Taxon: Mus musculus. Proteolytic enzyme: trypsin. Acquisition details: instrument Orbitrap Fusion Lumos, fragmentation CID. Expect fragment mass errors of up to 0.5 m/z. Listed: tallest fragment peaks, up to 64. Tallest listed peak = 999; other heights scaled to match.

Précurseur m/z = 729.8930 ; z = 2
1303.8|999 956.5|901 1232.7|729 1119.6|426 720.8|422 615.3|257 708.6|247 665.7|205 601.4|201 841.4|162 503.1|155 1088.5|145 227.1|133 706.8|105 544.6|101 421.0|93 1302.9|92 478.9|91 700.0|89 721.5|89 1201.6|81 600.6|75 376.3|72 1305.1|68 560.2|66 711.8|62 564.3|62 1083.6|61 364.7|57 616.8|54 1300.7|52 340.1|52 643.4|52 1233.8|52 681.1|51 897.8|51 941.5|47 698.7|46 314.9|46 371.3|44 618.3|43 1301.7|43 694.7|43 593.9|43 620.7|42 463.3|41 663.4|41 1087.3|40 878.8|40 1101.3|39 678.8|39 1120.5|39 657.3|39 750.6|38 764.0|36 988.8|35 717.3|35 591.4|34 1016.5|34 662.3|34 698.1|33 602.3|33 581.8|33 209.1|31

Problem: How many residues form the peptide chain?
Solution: The peptide is 10 residues long.

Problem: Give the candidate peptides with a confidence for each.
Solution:
  [TMT6plex]-QQELLDYIAH, confident, 99%

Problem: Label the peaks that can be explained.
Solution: 227.1 y2 +AH, 340.1 y3 +I, 503.1 y4 +Y, 618.3 y5 +D, 615.3 b3 +[TMT6plex]-QQE, 841.4 b5 +LL, 956.5 b6 +D, 1119.6 b7 +Y, 1232.7 b8 +I, 1303.8 b9 +A, 209.1 y2-H2O, 1083.6 y9-H2O, 720.8 precursor-H2O 2+, 1120.5 b7 isotope, 1233.8 b8 isotope

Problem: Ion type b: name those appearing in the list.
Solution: b3, b5, b6, b7, b8 and b9.

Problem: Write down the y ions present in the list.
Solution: y2, y3, y4 and y5.